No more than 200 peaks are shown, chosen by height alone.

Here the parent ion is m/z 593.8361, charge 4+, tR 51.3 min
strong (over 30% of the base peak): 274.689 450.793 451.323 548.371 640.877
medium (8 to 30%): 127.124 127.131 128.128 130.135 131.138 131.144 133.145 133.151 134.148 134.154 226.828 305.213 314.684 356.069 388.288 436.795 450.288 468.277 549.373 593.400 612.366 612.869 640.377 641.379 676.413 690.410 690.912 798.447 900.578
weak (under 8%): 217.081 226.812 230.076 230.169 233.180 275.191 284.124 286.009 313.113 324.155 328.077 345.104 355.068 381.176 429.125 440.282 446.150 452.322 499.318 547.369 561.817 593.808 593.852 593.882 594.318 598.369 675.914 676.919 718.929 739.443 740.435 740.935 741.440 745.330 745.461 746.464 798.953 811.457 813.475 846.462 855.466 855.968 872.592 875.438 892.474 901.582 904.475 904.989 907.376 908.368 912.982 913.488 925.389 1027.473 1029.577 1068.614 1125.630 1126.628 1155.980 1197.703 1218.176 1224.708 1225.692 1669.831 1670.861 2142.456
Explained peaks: y1 +K(+304.21) at 451.323, y2 +P at 548.371, y2++ at 274.689, y5 +DND at 892.474, b1 +(+304.21)-Y at 468.277, b2 +K(+304.21) at 900.578, b2++ at 450.793, b3++ +P at 499.318, b5++ +PE at 612.366, b6++ +G at 640.877, b7++ +V at 690.410, b8++ +T at 740.935, b9++ +D at 798.447, b10++ +N at 855.466, b11++ +D at 912.982, y5-NH3 at 875.438, b10-H2O++ at 846.462, b11-NH3++ at 904.475, a1 at 440.282, TD internal at 217.081, DN internal at 230.076, PEG internal at 284.124, PPE internal at 324.155, DND internal at 345.104, PPEG internal at 381.176, TDND internal at 446.150, intact tag at 305.213, reporter at 127.124, reporter at 127.131, reporter at 128.128, reporter at 130.135, reporter at 131.138, reporter at 131.144, reporter at 133.145, reporter at 133.151, reporter at 134.148, reporter at 134.154, y2++ 13C at 275.191, y1 13C at 452.322, y2 13C at 549.373, b5++ 13C at 612.869, b6++ 13C at 641.379, b7++ 13C at 690.912, b8++ 13C at 741.440, b9++ 13C at 798.953, b10++ 13C at 855.968, b2 13C at 901.582, b11++ 13C at 913.488
Call: (+304.21)-YK(+304.21)PPEGVTDNDPK(+304.21) - firm, 99%
Modifications: a TMTpro tag on the N-terminus, a TMTpro tag on K2 and a TMTpro tag on K13 | Intensity explained: 75% | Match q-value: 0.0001 | From protein: Fibronectin type-III domain-containing protein (Bd3028, Q6MIW7) | Precursor neutral mass: 2371.315 Da | Order taken from the database: P4-E5

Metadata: Sample species: Bdellovibrio bacteriovorus HD100. Recorded for this sample: strain: HD100 and K-12 MG1655; material: cell pellet; genotype: wild type; medium: Ca/HEPES buffer. Digestion: trypsin. Instrument of acquisition: Orbitrap Fusion Lumos.